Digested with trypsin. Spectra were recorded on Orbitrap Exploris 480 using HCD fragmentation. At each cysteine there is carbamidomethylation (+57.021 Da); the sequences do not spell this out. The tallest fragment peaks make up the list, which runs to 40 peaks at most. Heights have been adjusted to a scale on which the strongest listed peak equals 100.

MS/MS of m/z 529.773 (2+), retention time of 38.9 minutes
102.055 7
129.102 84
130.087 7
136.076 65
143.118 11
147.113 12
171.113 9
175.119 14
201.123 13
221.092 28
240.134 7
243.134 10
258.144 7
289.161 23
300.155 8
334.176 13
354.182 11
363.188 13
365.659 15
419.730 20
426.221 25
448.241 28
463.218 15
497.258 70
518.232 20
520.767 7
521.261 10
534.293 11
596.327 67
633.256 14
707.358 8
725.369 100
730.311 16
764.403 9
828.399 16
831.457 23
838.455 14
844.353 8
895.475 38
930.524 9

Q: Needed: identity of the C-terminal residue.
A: It is arginine (R).

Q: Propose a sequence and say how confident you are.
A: YGIEVAHNR
Reliability: 99%
Other candidates: none close

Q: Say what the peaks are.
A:
  102.055 imm(E)
  136.076 imm(Y)
  143.118 int GI-28
  171.113 int GI
  175.119 y(1)
  221.092 b(2)
  243.134 int IE
  289.161 y(2)
  300.155 int GIE
  334.176 b(3)
  354.182 y(6)-18^2
  363.188 y(6)^2
  419.730 y(7)^2
  426.221 y(3)
  448.241 y(8)^2
  463.218 b(4)
  497.258 y(4)
  520.767 p-18^2
  521.261 p-17^2
  596.327 y(5)
  707.358 y(6)-18
  725.369 y(6)
  838.455 y(7)
  895.475 y(8)
Likely interfering peptide: EKYIPNGGPDGGDGGR [z=3] - b(2) 258.144, y(6) 518.232, b(4) 534.293, y(7) 633.256, y(8) 730.311, y(10) 844.353